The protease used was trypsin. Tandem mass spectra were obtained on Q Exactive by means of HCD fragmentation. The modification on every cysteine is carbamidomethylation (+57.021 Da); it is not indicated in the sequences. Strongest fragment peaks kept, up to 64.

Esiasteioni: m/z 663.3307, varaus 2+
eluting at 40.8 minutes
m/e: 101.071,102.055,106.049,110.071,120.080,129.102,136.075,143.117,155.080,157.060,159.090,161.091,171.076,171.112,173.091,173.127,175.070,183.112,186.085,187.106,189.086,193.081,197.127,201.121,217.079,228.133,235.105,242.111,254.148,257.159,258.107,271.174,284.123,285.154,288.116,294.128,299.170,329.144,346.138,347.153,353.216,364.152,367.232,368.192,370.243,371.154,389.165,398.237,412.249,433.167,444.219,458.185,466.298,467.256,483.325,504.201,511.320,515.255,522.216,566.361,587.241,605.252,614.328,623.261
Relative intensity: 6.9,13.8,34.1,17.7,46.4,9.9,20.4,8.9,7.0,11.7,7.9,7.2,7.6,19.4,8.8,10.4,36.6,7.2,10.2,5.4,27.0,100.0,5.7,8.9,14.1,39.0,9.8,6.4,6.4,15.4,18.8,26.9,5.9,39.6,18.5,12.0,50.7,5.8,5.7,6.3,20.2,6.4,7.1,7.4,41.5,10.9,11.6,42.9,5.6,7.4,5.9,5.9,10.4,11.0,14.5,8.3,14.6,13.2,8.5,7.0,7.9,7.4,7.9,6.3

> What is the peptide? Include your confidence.
* LGGAVLSFSEATSS - very strong

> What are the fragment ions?
mz,ion
193.081,y2
299.170,b4
120.080,imm. F
398.237,b5
370.243,a5
285.154,internal-GGAV
228.133,b3
175.070,y2-H2O
106.049,y1
189.086,internal-TS
271.174,a4
171.112,b2
288.116,internal-SEA
511.320,b6
483.325,a6
217.079,internal-SE
102.055,imm. E
294.128,y3
389.165,internal-SEAT
173.127,internal-LS-CO
186.085,internal-GGA
235.105,internal-SF
143.117,a2
201.121,internal-LS
173.091,internal-AT
171.076,internal-TS-H2O
161.091,internal-TS-CO
183.112,internal-LS-H2O
155.080,internal-AT-H2O
347.153,y4-H2O